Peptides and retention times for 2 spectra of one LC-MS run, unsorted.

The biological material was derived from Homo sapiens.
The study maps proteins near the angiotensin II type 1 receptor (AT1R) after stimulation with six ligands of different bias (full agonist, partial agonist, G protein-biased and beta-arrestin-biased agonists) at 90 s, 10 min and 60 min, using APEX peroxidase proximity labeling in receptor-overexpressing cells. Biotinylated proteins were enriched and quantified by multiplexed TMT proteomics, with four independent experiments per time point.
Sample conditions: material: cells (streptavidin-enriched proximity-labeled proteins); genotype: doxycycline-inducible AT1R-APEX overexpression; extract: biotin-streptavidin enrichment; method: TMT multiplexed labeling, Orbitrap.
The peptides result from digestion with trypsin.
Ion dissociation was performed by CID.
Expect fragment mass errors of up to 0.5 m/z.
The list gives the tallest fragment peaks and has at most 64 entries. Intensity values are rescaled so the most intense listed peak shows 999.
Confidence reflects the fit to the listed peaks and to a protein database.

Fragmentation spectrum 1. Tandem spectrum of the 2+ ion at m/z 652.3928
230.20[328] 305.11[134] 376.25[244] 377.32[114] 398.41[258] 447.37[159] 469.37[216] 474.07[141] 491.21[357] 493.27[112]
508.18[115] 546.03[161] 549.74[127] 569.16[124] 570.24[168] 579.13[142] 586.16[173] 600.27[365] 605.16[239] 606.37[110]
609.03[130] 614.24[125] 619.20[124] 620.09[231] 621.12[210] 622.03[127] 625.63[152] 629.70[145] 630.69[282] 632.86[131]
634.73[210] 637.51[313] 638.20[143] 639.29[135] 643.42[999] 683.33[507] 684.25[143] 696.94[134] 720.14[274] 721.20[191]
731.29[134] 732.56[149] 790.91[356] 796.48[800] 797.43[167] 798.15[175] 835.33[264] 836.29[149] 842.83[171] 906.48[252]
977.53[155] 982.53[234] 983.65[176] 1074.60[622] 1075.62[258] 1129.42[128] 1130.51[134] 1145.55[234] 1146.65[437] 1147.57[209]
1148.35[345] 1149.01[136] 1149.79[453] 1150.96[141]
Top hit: [TMT6plex]-PAATIIWFR
Confidence in the match: very strong, 99%
Annotated peaks: y2-NH3 at 305.11, b3 at 469.37, y3-NH3 at 491.21, y3 at 508.18, b4 at 570.24, precursor-H2O(2+) at 643.42, b5 at 683.33, b5 13C at 684.25, b6 at 796.48, b6 13C at 797.43, y6 at 835.33, y6 13C at 836.29, y7 at 906.48, y8 at 977.53, b7 at 982.53, b7 13C at 983.65, b8 at 1129.42
tR = 70.9 min

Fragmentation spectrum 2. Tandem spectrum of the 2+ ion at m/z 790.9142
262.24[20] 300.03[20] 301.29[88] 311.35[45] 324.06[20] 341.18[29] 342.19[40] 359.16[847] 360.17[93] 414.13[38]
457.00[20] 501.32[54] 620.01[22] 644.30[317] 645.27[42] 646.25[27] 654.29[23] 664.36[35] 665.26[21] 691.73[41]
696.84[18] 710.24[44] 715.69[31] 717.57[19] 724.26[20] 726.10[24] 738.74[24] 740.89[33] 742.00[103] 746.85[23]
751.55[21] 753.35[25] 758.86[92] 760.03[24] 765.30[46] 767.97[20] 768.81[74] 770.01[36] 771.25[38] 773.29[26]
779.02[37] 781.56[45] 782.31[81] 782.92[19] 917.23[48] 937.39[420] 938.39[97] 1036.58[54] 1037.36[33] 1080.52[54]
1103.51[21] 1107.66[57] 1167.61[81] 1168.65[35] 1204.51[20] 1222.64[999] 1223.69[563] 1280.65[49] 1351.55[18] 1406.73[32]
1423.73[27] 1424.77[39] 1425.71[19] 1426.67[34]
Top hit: [TMT6plex]-AISYTGDVADPSR
Confidence in the match: very strong, 99%
Annotated peaks: y2 at 262.24, b1 at 301.29, y3-H2O at 341.18, y3-NH3 at 342.19, y3 at 359.16, y3 13C at 360.17, b2 at 414.13, b3 at 501.32, y6 at 644.30, y6 13C at 645.27, b4 at 664.36, b5 at 765.30, b7 at 937.39, b7 13C at 938.39, b8 at 1036.58, y10 at 1080.52, b9 at 1107.66, y11 at 1167.61, y11 13C at 1168.65, b10 at 1222.64, b10 13C at 1223.69, y12 at 1280.65, b12 at 1406.73
tR = 20.3 min